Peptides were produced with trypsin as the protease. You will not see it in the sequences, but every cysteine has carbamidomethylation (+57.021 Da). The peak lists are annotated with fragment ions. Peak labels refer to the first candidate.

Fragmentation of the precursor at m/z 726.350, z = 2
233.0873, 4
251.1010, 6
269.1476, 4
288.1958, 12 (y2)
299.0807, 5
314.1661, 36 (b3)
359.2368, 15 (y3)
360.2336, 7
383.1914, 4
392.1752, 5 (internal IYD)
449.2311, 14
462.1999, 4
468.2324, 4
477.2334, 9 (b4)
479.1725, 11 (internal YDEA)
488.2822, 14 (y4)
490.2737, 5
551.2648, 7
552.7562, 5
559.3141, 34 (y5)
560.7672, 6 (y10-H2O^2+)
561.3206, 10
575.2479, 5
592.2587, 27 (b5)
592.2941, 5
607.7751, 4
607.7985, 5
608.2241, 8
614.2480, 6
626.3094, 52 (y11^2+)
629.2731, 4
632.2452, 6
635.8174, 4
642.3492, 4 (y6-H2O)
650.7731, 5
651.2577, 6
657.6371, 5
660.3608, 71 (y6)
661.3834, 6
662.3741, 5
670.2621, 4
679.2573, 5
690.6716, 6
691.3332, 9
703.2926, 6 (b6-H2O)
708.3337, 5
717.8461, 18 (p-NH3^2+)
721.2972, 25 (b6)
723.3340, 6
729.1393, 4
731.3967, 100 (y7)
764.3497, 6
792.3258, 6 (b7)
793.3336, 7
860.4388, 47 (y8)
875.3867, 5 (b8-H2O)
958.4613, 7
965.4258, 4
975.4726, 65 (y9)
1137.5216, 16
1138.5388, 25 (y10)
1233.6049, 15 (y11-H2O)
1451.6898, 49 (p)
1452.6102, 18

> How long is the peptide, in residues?
13 amino acid residues.

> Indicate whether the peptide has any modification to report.
Nope.

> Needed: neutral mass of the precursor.
Mass (neutral) 1450.685 Da, computed as (m/z − 1.00728) × 2.

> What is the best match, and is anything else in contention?
1. AEIYDEATAEAIR (0.99)

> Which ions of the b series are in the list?
b3, b4, b5, b6 and b7.